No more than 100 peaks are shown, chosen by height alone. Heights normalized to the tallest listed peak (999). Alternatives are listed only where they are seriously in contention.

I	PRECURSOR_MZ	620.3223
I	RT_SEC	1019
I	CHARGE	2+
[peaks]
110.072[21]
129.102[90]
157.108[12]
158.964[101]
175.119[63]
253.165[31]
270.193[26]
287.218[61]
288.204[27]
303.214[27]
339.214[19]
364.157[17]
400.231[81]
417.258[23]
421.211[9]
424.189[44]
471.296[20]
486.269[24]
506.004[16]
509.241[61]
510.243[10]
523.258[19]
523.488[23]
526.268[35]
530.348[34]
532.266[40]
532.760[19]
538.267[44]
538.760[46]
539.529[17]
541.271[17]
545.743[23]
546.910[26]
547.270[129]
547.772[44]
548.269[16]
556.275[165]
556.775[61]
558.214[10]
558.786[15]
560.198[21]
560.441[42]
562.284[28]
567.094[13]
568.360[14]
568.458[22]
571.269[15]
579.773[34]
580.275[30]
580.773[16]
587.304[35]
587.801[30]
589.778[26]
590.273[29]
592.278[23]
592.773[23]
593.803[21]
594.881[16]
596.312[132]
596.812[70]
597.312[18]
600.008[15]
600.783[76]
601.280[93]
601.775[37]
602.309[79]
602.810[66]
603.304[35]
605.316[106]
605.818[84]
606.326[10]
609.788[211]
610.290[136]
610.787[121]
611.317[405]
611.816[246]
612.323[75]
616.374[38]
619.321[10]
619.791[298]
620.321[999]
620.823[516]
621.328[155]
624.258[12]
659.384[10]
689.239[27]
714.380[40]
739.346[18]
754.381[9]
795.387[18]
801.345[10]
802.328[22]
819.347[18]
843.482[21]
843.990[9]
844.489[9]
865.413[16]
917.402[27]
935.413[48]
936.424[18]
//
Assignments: -
Suggested sequence: no confident match

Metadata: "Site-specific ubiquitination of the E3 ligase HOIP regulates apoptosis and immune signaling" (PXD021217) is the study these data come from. In terms of species, the sample is from Homo sapiens. Experimental condition: strain: HEK293T; material: cells; extract: GST-linear TUBE pulldown, in-gel tryptic digest. Enzymatic digestion was performed using trypsin. Fragment spectra were generated by HCD and measured on Q Exactive.